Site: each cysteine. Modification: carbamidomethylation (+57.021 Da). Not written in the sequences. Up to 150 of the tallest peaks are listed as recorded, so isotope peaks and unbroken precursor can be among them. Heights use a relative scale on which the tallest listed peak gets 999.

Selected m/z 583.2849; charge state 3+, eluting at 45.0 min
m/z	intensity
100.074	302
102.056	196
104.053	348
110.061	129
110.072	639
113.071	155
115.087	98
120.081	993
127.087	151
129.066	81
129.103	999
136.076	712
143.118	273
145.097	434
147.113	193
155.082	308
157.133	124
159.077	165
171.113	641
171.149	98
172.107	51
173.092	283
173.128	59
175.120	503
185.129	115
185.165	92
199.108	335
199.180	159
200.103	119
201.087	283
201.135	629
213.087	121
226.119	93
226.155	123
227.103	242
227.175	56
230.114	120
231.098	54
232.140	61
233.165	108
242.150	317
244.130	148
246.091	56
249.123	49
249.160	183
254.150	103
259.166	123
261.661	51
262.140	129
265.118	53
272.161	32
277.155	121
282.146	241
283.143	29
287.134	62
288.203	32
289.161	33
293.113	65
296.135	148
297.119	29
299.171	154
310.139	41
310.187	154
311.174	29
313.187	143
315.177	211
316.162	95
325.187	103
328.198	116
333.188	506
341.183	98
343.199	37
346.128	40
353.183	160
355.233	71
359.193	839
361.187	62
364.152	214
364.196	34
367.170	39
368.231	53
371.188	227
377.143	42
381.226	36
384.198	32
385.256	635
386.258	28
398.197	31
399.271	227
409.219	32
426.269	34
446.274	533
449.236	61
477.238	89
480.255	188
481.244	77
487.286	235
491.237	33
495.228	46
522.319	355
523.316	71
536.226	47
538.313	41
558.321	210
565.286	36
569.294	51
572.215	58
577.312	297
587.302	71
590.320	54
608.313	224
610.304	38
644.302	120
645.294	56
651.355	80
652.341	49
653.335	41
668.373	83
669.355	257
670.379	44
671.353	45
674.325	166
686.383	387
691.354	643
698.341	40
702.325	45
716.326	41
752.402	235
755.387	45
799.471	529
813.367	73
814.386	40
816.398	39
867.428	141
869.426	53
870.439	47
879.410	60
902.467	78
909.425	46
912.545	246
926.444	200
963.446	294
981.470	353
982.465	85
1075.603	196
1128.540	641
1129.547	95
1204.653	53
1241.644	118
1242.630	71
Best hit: IASHAQFNGMNMLTGR 99%
Mods: none
Chemical formula: C73H118N24O22S2
Calculated monoisotopic mass: 1746.8294 Da
Mass error: +2.0 ppm
Backbone bonds with an ion: 14 of 15
Annotation:
  104.053 immonium M
  110.072 immonium H
  120.081 immonium F
  157.133 a(2)
  175.120 y(1)
  185.129 b(2)
  232.140 y(2)
  254.150 b(3)-H2O
  272.161 b(3)
  289.161 y(5)(2+)
  296.135 internal ASH
  315.177 y(3)-H2O
  316.162 y(3)-NH3
  333.188 y(3)
  367.170 internal ASHA
  381.226 a(4)
  409.219 b(4)
  446.274 y(4)
  480.255 b(5)
  577.312 y(5)
  608.313 b(6)
  674.325 y(6)-NH3
  691.354 y(6)
  755.387 b(7)
  869.426 b(8)
  879.410 y(8)
  909.425 b(9)-NH3
  926.444 b(9)
Likely co-fragmented peptide: LGTPETEDKLIFNDTEHPLR, 4+, precursor 582.05. Ions: b(2) 171.113, y(2) 288.203, y(3) 385.256, y(5) 651.355, y(6) 752.402, y(7) 867.428, y(8) 981.470, y(9) 1128.540

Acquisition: Sample conditions: organism: Treponema pedis; material: cell pellet. Proteins were digested with trypsin. The data come from Q Exactive.